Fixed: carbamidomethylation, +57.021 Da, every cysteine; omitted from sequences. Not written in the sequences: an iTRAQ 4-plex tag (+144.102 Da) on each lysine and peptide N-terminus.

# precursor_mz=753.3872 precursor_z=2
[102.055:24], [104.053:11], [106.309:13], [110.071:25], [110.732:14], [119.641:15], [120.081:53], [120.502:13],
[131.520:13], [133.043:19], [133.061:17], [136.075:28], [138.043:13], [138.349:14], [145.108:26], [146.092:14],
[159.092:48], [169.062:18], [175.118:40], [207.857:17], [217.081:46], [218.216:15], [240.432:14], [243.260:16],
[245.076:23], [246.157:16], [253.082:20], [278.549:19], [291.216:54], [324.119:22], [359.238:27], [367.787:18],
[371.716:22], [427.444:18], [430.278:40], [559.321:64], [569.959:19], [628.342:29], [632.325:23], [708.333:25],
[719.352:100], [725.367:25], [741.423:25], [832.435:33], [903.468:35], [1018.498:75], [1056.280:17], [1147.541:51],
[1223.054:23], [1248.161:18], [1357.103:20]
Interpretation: TIAECLADELIN [very strong]
PTMs: only the fixed ones; Formula: C61[13C]3H108N15[15N]O23S; Error: +2.2 ppm; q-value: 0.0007; Species: Mus musculus; Precursor neutral mass: 1504.760 Da; Specificity: one end was not made by the enzyme
Assignments: 102.055 = Imm-E; 133.043 = Imm-C(cam); 133.061 = y1; 145.108 = whole tag; 246.157 = b1; 359.238 = b2; 430.278 = b3; 559.321 = b4; 719.352 = b5; 832.435 = b6; 903.468 = b7; 1018.498 = b8; 1147.541 = b9

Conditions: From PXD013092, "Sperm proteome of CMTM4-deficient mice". Species of origin: Mus musculus. The protein sample was treated with trypsin for digestion. Instrument of acquisition: Q Exactive.